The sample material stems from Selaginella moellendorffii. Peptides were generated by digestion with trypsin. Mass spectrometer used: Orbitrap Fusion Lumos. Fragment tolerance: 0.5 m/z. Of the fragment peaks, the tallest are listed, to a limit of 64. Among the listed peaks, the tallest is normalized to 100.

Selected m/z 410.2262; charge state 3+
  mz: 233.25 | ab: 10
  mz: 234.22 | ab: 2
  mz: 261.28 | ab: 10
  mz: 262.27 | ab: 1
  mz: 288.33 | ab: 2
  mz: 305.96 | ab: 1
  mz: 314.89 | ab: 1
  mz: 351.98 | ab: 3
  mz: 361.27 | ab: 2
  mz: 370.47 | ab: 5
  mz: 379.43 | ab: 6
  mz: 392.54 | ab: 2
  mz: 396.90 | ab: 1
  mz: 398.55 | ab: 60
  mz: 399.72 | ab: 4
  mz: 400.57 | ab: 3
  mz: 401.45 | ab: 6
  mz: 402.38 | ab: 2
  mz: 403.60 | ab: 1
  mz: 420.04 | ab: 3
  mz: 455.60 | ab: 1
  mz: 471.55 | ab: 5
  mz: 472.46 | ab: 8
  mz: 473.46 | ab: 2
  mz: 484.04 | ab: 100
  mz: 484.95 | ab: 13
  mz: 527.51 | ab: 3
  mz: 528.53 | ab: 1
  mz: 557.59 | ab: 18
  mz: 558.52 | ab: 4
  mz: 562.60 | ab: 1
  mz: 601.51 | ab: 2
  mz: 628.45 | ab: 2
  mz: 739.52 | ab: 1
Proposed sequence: GREPSTEALLR, probability 0.90
Formula: C51H89N17O18; Theoretical neutral mass: 1227.6571 Da; Share of listed intensity explained: 16%; Bond coverage: 5 of 10; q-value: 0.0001
Matched peaks:
288.33 → y2
351.98 → y6^2
370.47 → b7-18^2
379.43 → b7^2
401.45 → y3
471.55 → b9^2
472.46 → y4
473.46 → y4+i
527.51 → b5
528.53 → b5+i
601.51 → y5
628.45 → b6